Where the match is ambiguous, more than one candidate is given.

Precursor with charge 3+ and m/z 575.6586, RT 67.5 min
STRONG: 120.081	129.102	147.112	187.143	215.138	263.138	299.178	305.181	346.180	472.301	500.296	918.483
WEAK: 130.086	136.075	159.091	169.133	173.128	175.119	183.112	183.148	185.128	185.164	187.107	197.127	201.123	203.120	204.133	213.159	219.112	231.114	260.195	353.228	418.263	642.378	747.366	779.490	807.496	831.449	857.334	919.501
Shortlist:
#1 RPVFPPLSGDQLLTGK, probability 0.99
PTMs: none
Molecular formula: C79H129N21O22
Calculated mass: 1723.9621 Da
Precursor error: -4.7 ppm
Bonds covered: 9 of 15
Neutral mass: 1723.954 Da
Stretches of unproven order: R1-V3, P6-L7, G9-L12
Identified fragments: [(120.081, "imm F"), (129.102, "y1-H2O"), (130.086, "y1-NH3"), (147.112, "y1"), (169.133, "PV-CO internal"), (187.107, "y2-NH3"), (187.143, "LT-CO internal"), (197.127, "PV internal"), (201.123, "y4-NH3^2"), (204.133, "y2"), (215.138, "LT internal"), (299.178, "b5^2"), (305.181, "y3"), (353.228, "b3"), (418.263, "y4"), (472.301, "a4"), (500.296, "b4"), (642.378, "y6-NH3"), (831.449, "y8"), (918.483, "y9")]

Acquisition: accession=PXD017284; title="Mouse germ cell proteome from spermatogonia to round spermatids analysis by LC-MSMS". Source organism: Mus musculus. Conditions of this sample: material: male germ cells; fraction: fraction 5. Cleaved with trypsin. Peptides were fragmented with HCD and the spectra were recorded on Q Exactive HF.